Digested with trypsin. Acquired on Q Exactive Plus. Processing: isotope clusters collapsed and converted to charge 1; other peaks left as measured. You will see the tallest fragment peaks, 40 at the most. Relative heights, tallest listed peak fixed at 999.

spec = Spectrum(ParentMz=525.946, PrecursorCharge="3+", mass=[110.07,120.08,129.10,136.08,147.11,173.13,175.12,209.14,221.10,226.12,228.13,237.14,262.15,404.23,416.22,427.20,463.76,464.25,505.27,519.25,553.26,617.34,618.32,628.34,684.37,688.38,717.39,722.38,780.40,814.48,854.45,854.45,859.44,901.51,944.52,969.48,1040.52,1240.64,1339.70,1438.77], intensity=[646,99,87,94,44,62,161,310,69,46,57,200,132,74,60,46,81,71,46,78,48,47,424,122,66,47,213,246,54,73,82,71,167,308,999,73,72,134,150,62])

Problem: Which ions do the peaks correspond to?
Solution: y1 = 175.12; y2 = 262.15; y4 = 519.25; y5 = 618.32; y6 = 717.39; y7 = 854.45; y8 = 969.48; y9 = 1040.52; y11 = 1240.64; y12 = 1339.70; y13 = 1438.77; b2 = 237.14; b7 = 722.38; b8 = 859.44; a2 = 209.14; int VQ = 228.13; Imm-H = 110.07

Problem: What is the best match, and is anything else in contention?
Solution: HVVSIADHVVQESR (99%)